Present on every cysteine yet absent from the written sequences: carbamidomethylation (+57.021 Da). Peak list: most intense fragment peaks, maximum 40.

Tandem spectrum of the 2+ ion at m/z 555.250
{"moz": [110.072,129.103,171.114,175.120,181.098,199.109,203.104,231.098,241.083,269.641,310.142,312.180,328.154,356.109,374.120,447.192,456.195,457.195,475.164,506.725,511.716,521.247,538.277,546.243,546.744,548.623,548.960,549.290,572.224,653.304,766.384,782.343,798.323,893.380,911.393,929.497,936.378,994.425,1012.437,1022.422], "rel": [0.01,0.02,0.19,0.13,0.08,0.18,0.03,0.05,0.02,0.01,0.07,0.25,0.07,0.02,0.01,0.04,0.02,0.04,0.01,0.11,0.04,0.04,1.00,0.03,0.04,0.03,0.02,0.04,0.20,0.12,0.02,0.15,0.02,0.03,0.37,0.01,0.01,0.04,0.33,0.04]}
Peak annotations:
y1 175.12
y2 312.18
y4 538.28
y4 2+ 269.64
y5 653.30
y6 782.34
y7 911.39
y7 2+ 456.20
y8 1012.44
y8 2+ 506.73
b2 199.11
b3 328.15
b4 457.20
b5 572.22
b7 798.32
y4-NH3 521.25
y7-H2O 893.38
y7-H2O 2+ 447.19
y8-H2O 994.43
b2-H2O 181.10
b3-H2O 310.14
a2 171.11
precursor-H2O 2+ 546.24
precursor-NH3 2+ 546.74
int. TE-CO 203.10
int. TE 231.10
int. EED-H2O 356.11
int. EED 374.12
immonium H 110.07
Candidate: PTEEDPEHR
Confidence: 0.99
Not ruled out: none found
Mods: none | Monoisotopic mass: 1108.4785 Da | Intensity explained: 93% | Bonds covered: 7 of 8 | From protein: Protein OS-9 (OS9, Q13438) | Species: Homo sapiens | Precursor neutral mass: 1108.485 Da

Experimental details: Species: Homo sapiens. Peptides were fragmented with HCD.